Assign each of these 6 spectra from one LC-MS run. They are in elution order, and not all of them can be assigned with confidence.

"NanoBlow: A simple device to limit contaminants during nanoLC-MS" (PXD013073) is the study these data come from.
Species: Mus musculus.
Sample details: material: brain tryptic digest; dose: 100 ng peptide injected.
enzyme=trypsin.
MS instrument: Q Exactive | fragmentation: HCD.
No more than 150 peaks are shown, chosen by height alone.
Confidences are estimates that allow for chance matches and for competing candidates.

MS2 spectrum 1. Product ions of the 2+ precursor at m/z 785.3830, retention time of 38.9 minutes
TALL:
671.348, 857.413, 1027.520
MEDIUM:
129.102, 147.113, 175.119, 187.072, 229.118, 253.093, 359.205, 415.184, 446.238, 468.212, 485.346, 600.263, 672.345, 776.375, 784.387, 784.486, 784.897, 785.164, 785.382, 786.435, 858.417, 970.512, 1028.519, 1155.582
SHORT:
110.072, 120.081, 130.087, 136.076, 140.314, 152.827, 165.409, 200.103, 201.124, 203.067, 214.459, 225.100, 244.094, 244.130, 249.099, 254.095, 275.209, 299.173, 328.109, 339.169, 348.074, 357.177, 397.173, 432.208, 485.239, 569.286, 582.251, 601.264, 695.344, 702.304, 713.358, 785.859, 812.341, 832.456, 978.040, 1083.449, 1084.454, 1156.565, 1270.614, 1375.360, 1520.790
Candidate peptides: {"ADLN(+0.98)QGIGEPQSPSR": "95%"}
Error: +5.3 ppm
Matched intensity: 55%
Taxon: Mus musculus
Precursor neutral mass: 1568.751 Da
Fragment ions:
y8	857.413
y6	671.348
y10	1027.520
y8 iso1	858.417
precursor 2+	785.382
y3	359.205
y10 iso1	1028.519
precursor-H2O 2+	776.375
b6	600.263
y1	175.119
b4	415.184
y11	1155.582
y4	446.238
b2	187.072
internal DL	229.118
b7	713.358
internal N(+0.98)Q	244.094
internal QGI	299.173
internal DL-CO	201.124
b6 iso1	601.264
internal LN(+0.98)Q	357.177
b7-H2O	695.344
b6-H2O	582.251
y11-H2O 2+	569.286
y12	1270.614
b4-H2O	397.173

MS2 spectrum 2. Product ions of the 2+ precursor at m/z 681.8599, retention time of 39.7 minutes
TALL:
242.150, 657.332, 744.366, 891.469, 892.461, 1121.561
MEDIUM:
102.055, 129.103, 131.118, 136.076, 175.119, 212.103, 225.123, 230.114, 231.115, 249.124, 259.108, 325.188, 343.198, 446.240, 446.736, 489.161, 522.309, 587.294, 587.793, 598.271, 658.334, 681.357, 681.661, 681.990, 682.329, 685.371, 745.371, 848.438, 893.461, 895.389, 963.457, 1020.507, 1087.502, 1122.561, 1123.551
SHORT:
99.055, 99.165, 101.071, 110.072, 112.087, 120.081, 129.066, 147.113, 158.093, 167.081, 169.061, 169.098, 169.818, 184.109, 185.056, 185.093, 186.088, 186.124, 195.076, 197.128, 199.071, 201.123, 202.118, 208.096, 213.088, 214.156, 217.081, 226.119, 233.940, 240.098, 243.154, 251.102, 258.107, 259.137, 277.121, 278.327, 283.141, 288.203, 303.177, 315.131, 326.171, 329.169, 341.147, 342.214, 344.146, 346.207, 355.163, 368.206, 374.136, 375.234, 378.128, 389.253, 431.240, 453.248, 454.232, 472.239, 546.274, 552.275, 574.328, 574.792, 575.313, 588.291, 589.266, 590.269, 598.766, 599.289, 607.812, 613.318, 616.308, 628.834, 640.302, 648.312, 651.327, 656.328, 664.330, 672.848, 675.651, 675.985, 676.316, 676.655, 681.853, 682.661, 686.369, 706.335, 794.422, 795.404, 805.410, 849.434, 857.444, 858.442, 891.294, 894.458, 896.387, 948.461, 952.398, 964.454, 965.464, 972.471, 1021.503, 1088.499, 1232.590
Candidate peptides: {"IQTQ(+0.98)PGYANTLR": "85%", "IQTQPGYAN(+0.98)TLR": "10%"}
Positional isomers that this scan does not fully resolve.
Error: +8.3 ppm
Matched intensity: 28%
Taxon: Mus musculus
Precursor neutral mass: 1361.705 Da
Fragment ions under the best match:
b2	242.150
y8	891.469
y10	1121.561
y10 iso1	1122.561
y1	175.119
b3	343.198
b2-NH3	225.123
b3-H2O	325.188
y9	1020.507
imm. Y	136.076
y8 2+	446.240
imm. Q	101.071
y3	389.253
y9 iso1	1021.503
b2 iso1	243.154
y1-NH3	158.093
y11-H2O 2+	616.308
precursor-H2O 2+	672.848
b4-H2O	454.232
y5	574.328
b4	472.239
precursor 2+	681.853
a2	214.156
b3-NH3	326.171
y11-NH3	1232.590
b5-NH3	552.275
y2	288.203
y7	794.422
imm. R-NH3	112.087

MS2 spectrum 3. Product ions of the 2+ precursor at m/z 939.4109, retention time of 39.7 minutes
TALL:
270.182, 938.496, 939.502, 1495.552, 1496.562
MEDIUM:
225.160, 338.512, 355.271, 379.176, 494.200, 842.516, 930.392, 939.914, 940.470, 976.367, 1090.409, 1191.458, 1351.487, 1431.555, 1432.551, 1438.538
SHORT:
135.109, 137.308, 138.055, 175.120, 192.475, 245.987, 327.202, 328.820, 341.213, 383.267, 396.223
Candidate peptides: {"VGLIGSC(+57.02)TNSSYEDM(+31.99)GR": "80%"}
Precursor neutral mass: 1876.807 Da
Fragment ions:
b3	270.182
y13	1495.552
y13 iso1	1496.562
a4	355.271
y8	976.367
y12	1438.538
y11	1351.487
y9	1090.409
y10	1191.458
precursor-H2O 2+	930.392
b4	383.267
y1	175.120

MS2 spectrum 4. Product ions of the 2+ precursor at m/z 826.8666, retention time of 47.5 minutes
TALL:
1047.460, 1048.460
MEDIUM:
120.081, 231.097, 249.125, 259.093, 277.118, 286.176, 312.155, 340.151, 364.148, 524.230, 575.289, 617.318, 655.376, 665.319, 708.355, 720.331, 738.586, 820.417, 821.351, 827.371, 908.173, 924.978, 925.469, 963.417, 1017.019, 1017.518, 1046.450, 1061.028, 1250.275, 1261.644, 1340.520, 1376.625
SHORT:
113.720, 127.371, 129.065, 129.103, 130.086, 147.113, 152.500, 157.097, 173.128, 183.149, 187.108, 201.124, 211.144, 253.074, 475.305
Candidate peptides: {"FESLEPEMN(+0.98)NQASR": "65%"}
Precursor neutral mass: 1651.719 Da
Fragment ions:
y9	1047.460
y9 iso1	1048.460
b2	277.118
imm. F	120.081
y9 2+	524.230
y7	821.351
b3	364.148
y12	1376.625
b8	963.417
a2	249.125
y5	575.289

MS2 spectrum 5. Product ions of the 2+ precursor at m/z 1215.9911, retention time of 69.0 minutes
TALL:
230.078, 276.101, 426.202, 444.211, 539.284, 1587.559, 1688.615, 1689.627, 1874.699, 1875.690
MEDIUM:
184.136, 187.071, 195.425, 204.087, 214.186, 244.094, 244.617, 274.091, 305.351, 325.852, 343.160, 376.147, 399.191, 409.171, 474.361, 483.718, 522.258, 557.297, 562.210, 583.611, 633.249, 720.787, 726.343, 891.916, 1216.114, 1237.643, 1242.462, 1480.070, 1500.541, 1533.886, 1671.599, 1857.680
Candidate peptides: {"DNLTLWTSDTQGDEAEAGEGGEN with a sodium ion in place of a proton (+21.982 Da) (unlocalised)": "40%"}
Precursor neutral mass: 2429.968 Da
Fragment ions:
b4-H2O	426.202
y18	1874.699
y17	1688.615
b2	230.078
b4	444.211
y18 iso1	1875.690
b5-H2O	539.284
y16	1587.559
y17 iso1	1689.627
y2-H2O	244.094
y7	633.249
y6	562.210
y15	1500.541
y18-NH3	1857.680
b5	557.297
y4	376.147
y17-NH3	1671.599
b6-NH3	726.343
internal GE	187.071
b3	343.160

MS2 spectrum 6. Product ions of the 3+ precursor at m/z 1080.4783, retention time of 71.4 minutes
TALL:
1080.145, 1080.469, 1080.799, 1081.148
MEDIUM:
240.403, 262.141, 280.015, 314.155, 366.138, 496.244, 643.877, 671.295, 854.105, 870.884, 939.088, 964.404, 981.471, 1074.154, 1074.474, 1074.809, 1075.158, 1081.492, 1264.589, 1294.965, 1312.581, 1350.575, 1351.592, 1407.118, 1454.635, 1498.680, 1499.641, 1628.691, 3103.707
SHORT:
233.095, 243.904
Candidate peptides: no confident match
Precursor neutral mass: 3238.413 Da